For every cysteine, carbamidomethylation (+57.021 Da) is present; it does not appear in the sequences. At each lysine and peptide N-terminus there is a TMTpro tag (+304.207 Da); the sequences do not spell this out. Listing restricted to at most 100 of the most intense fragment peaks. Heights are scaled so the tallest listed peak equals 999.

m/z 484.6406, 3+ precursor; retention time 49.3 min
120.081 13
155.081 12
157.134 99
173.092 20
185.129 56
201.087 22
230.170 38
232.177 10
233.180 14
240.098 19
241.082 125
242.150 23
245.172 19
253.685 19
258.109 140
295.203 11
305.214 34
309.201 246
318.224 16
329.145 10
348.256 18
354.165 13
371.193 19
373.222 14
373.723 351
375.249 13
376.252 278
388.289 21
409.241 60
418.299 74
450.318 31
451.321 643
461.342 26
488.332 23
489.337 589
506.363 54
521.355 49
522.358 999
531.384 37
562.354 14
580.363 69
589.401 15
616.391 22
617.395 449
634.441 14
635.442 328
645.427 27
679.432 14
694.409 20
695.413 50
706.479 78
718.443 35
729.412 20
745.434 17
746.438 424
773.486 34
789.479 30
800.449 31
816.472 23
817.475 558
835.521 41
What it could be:
1. AIQEALAK	0.99
Molecular formula: C53[13C]14H116N12[15N]4O18
Calculated mass: 1450.9005 Da
Precursor mass error: -0.3 ppm
Bonds covered: 7 of 7
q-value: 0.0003
Neutral mass: 1450.900 Da
Assigned peaks:
mz,ion
157.134,int. AL-CO
173.092,int. EA-CO
185.129,int. AL
201.087,int. EA
240.098,int. QE-H2O
242.150,int. IQ
258.109,int. QE
305.214,cleaved tag
318.224,y3²⁺
329.145,int. QEA
348.256,a1
371.193,int. IQE
376.252,b1
451.321,y1
461.342,a2
489.337,b2
522.358,y2
589.401,a3
617.395,b3
635.442,y3
706.479,y4
718.443,a4
729.412,b4-NH3
746.438,b4
789.479,a5
800.449,b5-NH3
817.475,b5
835.521,y5

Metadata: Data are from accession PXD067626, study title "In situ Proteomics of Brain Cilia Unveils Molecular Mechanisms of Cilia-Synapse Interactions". Sample from Mus musculus. The sample: extract: streptavidin-enriched biotinylated proteins; fraction: fraction 7. Peptides were produced with trypsin as the protease. Which fragmentation method? HCD.